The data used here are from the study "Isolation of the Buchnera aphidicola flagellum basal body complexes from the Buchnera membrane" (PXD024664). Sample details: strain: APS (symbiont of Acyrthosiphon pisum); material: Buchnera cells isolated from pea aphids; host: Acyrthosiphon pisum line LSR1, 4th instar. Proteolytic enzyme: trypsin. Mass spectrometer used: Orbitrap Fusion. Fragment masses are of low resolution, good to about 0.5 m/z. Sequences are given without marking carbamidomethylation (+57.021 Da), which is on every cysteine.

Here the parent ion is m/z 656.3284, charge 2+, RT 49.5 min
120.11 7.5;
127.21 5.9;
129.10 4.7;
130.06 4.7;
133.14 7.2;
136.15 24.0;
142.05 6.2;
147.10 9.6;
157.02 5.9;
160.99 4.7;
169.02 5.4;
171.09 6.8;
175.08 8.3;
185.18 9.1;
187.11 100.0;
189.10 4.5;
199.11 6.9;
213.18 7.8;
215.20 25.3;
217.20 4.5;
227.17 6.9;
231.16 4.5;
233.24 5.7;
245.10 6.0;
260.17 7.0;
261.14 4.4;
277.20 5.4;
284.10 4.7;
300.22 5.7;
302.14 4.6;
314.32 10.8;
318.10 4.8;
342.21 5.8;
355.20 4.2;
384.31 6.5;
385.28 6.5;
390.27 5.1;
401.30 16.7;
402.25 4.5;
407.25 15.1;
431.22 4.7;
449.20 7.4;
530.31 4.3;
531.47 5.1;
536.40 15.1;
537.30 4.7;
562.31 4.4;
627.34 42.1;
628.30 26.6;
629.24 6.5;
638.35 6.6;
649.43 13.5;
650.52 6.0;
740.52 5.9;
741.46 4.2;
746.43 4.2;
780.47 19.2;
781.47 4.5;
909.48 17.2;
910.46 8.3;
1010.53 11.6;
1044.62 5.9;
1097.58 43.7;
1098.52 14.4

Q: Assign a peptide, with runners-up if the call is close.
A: DVSTEMIEFLK 99%

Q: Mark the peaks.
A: 147.10 (y1), 260.17 (y2), 407.25 (y3), 536.40 (y4), 649.43 (y5), 780.47 (y6), 909.48 (y7), 1010.53 (y8), 1097.58 (y9), 215.20 (b2), 302.14 (b3), 129.10 (y1-18), 390.27 (y3-17), 284.10 (b3-18), 187.11 (a2), 120.11 (imm F), 537.30 (y4 isotope), 650.52 (y5 isotope), 781.47 (y6 isotope), 910.46 (y7 isotope), 1098.52 (y9 isotope)

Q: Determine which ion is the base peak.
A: Peak m/z 187.11 -> a2: the first 2 residues (DV), charge 1+, minus CO.

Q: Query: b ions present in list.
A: b2 and b3.

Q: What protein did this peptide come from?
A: Chaperone protein HtpG (htpG, P57555), residues 503 to 513.